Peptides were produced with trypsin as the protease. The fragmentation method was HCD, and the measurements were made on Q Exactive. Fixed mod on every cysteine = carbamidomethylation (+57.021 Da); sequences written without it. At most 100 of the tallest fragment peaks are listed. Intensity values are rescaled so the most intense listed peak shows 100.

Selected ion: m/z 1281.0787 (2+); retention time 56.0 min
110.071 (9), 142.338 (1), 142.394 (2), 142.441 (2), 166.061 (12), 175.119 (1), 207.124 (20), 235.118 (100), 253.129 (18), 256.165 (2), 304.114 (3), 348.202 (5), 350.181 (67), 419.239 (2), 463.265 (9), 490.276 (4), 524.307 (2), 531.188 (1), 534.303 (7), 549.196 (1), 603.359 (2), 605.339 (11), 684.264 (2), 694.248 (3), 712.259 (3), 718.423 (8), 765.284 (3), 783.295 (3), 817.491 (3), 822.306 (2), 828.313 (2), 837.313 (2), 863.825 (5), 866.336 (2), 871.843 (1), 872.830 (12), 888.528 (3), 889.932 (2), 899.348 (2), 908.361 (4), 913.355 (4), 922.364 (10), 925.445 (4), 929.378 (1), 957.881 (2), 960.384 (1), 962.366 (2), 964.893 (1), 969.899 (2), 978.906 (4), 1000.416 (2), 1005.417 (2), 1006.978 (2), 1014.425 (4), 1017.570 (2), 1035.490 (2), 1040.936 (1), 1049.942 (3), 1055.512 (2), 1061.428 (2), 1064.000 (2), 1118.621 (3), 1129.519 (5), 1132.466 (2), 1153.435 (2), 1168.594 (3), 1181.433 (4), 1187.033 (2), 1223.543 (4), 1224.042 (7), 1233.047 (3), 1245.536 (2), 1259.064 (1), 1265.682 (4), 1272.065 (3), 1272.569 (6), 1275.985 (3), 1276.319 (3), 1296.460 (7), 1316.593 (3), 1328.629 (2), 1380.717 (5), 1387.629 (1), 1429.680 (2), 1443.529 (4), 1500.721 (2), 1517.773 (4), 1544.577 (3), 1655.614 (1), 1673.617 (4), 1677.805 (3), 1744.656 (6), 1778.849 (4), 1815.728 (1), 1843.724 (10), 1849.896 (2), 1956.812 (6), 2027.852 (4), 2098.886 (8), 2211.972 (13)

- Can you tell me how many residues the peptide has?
  Number of residues: 24.

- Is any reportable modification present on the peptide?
  None.

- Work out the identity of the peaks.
  - 253.129: y2+ +HP
- 350.181: y3+ +P
- 463.265: y4+ +L
- 534.303: y5+ +A
- 605.339: y6+ +A
- 718.423: y7+ +I
- 817.491: y8+ +V
- 888.528: y9+ +A
- 1017.570: y10+ +E
- 1118.621: y11+ +T
- 1265.682: y12+ +F
- 1380.717: y13+ +D
- 1517.773: y14+ +H
- 1677.805: y15+ +C
- 1778.849: y16+ +T
- 889.932: y16++
- 1849.896: y17+ +A
- 925.445: y17++
- 1006.978: y18++ +Y
- 1035.490: y19++ +G
- 1064.000: y20++ +G
- 1129.519: y21++ +M
- 1187.033: y22++ +D
- 304.114: b3+ +TSD
- 549.196: b6+ +MGG
- 712.259: b7+ +Y
- 783.295: b8+ +A
- 1181.433: b11+ +TCH
- 1296.460: b12+ +D
- 1443.529: b13+ +F
- 1544.577: b14+ +T
- 1673.617: b15+ +E
- 837.313: b15++
- 1744.656: b16+ +A
- 872.830: b16++
- 1843.724: b17+ +V
- 922.364: b17++
- 1956.812: b18+ +I
- 978.906: b18++
- 2027.852: b19+ +A
- 1014.425: b19++
- 2098.886: b20+ +A
- 1049.942: b20++
- 2211.972: b21+ +L
- 1223.543: b23++ +PH
- 235.118: y2-H2O+
- 531.188: b6-H2O+
- 694.248: b7-H2O+
- 765.284: b8-H2O+
- 866.336: b9-H2O+
- 1655.614: b15-H2O+
- 828.313: b15-H2O++
- 863.825: b16-H2O++
- 913.355: b17-H2O++
- 969.899: b18-H2O++
- 1005.417: b19-H2O++
- 1040.936: b20-H2O++
- 684.264: a7+
- 1153.435: a11+
- 1815.728: a17+
- 1272.065: precursor-H2O++
- 1272.569: precursor-NH3++
- 256.165: int. IAA
- 348.202: int. LPH
- 419.239: int. ALPH
- 110.071: Imm-H
- 1224.042: b23++ isotope

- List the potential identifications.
  TSDMGGYATCHDFTEAVIAALPHP
Probability: 99%
Competing matches: none